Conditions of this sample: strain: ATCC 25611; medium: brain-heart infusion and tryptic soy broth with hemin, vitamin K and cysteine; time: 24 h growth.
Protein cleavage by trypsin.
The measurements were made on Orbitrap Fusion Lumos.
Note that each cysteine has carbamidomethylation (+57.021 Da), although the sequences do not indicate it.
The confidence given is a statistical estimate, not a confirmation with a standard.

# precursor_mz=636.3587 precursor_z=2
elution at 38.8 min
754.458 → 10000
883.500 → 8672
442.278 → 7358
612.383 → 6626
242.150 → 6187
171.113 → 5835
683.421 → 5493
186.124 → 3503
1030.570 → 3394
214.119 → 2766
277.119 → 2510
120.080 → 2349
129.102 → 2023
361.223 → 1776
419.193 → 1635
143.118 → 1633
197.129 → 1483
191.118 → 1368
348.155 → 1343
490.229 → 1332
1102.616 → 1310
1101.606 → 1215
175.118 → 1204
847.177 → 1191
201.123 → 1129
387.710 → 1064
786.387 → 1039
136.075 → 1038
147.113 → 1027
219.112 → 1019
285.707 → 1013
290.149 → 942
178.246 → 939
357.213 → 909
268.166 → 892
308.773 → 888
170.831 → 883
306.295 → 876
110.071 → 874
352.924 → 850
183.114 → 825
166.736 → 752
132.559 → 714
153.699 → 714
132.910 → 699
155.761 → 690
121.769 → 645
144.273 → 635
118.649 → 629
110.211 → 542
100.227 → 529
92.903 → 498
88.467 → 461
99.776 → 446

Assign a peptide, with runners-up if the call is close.
VAAFEAAGIPVAR, probability 99%

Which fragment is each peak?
{"175.118": "y1", "442.278": "y4", "612.383": "y6", "683.421": "y7", "754.458": "y8", "883.500": "y9", "1030.570": "y10", "1101.606": "y11", "171.113": "b2", "242.150": "b3", "143.118": "a2", "191.118": "internal AF-CO", "197.129": "internal PV", "219.112": "internal AF", "268.166": "internal GIP", "277.119": "internal FE", "290.149": "internal AAF", "348.155": "internal AFE", "419.193": "internal AAFE", "120.080": "Imm-F", "1102.616": "y11 M+1"}

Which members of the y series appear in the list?
y1, y4, y6, y7, y8, y9, y10 and y11.

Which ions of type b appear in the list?
b2 and b3.

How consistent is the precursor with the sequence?
Error in ppm: -0.4 (calculated m/z 636.3590).

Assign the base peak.
The m/z 754.458 peak is y8, meaning the last 8 residues (AAGIPVAR), charge 1+.